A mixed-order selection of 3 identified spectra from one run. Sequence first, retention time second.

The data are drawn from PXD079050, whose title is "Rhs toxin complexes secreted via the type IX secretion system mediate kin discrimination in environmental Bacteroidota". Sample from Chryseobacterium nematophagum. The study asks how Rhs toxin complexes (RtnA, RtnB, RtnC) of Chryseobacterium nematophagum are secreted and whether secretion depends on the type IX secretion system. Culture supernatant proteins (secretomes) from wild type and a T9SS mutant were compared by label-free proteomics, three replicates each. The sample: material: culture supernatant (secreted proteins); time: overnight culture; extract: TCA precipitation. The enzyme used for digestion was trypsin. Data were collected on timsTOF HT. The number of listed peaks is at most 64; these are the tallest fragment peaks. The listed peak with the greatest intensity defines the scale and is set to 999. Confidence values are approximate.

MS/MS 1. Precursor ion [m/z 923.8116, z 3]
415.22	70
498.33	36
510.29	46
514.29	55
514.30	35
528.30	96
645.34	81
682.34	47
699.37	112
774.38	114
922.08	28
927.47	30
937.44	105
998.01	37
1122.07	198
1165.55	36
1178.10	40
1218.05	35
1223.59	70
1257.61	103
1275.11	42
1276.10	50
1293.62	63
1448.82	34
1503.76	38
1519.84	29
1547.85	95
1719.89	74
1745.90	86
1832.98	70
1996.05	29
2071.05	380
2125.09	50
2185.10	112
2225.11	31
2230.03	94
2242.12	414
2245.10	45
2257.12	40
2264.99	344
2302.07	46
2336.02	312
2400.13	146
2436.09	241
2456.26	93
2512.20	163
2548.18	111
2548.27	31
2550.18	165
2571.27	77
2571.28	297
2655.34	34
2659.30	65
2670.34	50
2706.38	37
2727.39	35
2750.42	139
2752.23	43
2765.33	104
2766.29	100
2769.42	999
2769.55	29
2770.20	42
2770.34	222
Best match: VVDTLGNPIDGKGPIAGDLYEMPLER - very strong, 99%
Fragment matches: b4+ (415.22), b5-H2O+ (510.29), y4+ (514.29), b5+ (528.30), y5+ (645.34), b7-NH3+ (682.34), b7+ (699.37), y6+ (774.38), y7+ (937.44), y9+ (1165.55), y22++ (1178.10), y11+ (1293.62), y13+ (1503.76), a16+ (1519.84), b16+ (1547.85), b18+ (1719.89), y16+ (1745.90), b19+ (1832.98), b20+ (1996.05), y19+ (2071.05), b21+ (2125.09), y20+ (2185.10), y21-NH3+ (2225.11), y21+ (2242.12), y23+ (2456.26), y24+ (2571.27), y25+ (2670.34), prec+ (2769.42)
RT: 50.8 min

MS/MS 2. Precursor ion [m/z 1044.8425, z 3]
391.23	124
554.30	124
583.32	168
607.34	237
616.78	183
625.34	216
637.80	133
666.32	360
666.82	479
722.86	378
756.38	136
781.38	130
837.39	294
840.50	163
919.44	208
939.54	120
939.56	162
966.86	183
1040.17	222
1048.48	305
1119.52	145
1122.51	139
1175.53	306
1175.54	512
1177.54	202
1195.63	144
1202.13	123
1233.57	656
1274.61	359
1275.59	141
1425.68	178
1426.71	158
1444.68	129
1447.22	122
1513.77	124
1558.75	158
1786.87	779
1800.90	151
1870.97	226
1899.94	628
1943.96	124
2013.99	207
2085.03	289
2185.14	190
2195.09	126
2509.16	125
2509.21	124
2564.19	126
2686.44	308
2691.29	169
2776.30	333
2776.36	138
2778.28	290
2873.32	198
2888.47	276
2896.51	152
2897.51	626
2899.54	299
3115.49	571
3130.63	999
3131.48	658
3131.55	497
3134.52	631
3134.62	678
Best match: AM[+15.9949]TERDNIEVVGINDLINAEYMAYMLK - very strong, 99%
Fragment matches: y3+ (391.23), y4+ (554.30), y5+ (625.34), b11++ (637.80), b12++ (666.32), b12++ iso1 (666.82), b13++ (722.86), y6+ (756.38), b15++ (837.39), y7+ (919.44), y8+ (1048.48), y9+ (1119.52), b10+ (1175.54), y10+ (1233.57), b11+ (1274.61), b13-H2O+ (1426.71), b13+ (1444.68), b14+ (1558.75), b16+ (1786.87), b17+ (1899.94), b18+ (2013.99), b19+ (2085.03), b25+ (2873.32)
RT: 68.8 min

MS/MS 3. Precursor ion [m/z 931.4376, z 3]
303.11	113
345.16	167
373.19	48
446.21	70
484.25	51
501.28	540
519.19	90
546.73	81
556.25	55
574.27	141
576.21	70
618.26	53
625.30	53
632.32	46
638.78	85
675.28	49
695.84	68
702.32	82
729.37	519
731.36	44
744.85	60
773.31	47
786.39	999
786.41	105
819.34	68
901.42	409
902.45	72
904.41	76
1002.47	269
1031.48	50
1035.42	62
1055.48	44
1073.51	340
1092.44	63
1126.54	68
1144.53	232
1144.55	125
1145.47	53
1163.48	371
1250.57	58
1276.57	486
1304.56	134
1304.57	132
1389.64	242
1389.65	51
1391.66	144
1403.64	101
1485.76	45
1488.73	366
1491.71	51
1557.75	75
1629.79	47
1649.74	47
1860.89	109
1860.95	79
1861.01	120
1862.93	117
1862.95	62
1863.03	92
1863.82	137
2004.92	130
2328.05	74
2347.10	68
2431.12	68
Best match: NMVTGAAQM[+15.9949]DGAILVC[+57.0215]AATDGPMPQTR - very strong, 99%
Fragment matches: int. C[+57.0215]AA (303.11), b3+ (345.16), int. LVC[+57.0215] (373.19), b4+ (446.21), y4-NH3+ (484.25), y4+ (501.28), b6-H2O+ (556.25), b6+ (574.27), y5+ (632.32), y13++ (702.32), y6+ (729.37), y7+ (786.39), y8+ (901.42), y9+ (1002.47), b10+ (1035.42), y10-H2O+ (1055.48), y10+ (1073.51), b11+ (1092.44), y11-H2O+ (1126.54), y11+ (1144.53), b12-H2O+ (1145.47), b12+ (1163.48), b13+ (1276.57), y12+ (1304.57), b14+ (1389.65), y13+ (1403.64), b15+ (1488.73), y15+ (1629.79), y23+ (2347.10), y24-NH3+ (2431.12)
RT: 42.9 min